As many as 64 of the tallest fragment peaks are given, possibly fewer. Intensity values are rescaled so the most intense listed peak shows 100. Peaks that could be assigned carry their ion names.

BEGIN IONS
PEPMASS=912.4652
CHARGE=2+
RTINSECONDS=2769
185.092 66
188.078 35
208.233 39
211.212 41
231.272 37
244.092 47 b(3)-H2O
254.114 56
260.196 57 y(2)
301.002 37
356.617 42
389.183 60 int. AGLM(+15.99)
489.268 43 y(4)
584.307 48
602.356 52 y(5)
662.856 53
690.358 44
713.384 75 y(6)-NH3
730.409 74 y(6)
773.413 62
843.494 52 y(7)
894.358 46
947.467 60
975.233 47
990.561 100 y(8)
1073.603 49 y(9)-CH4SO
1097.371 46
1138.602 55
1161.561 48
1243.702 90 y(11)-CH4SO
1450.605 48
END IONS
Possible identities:
  SSSPSAGLM(+15.99)FIQLNDLK (confidence 0.90)
PTMs: oxidation on M9
Formula: C79H130N20O27S
Calculated monoisotopic mass: 1822.9135 Da
Precursor error: +1.3 ppm
Backbone bonds with an ion: 6 of 16
Protein: Multidrug resistance protein, AcrB/AcrD family (CT1287, Q8KCX0)
Species: Chlorobaculum tepidum
Order not fixed by the main ion series: S1-M9, N14-D15, L16-K17

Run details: Biological source: Chlorobaculum tepidum TLS. The sample: material: extracellular sulfur globules; time: 20 hours post incubation. Enzymatic digestion was performed using trypsin. These are HCD spectra.